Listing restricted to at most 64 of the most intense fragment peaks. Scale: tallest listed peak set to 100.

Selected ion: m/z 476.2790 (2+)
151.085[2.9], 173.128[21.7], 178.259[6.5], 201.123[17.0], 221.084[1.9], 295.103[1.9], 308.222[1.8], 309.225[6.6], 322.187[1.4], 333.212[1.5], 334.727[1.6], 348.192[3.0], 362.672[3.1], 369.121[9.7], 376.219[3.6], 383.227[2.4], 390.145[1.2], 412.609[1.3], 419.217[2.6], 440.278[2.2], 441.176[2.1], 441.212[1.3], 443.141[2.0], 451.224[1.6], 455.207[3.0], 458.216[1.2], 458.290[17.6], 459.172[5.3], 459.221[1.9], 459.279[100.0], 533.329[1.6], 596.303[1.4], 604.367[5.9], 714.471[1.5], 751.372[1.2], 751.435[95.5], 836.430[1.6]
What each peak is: y3+ at 333.212; y6+ at 604.367; y7+ at 751.435; y7++ at 376.219; b2+ at 201.123; b3+ at 348.192; a2+ at 173.128
Candidate peptides: {"SLFGTIVSK": "likely"}
Neutral mass: 950.543 Da

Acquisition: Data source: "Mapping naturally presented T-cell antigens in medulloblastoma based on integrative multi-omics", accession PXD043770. Material from Homo sapiens was analysed. Sample conditions: material: brain tumor tissue; clinical group: medulloblastoma; extract: HLA class I immunoprecipitation (W6/32). Was there a digestion step? No, the peptides were measured without protease treatment. Fragmentation by CID; spectra measured on Orbitrap Fusion Lumos.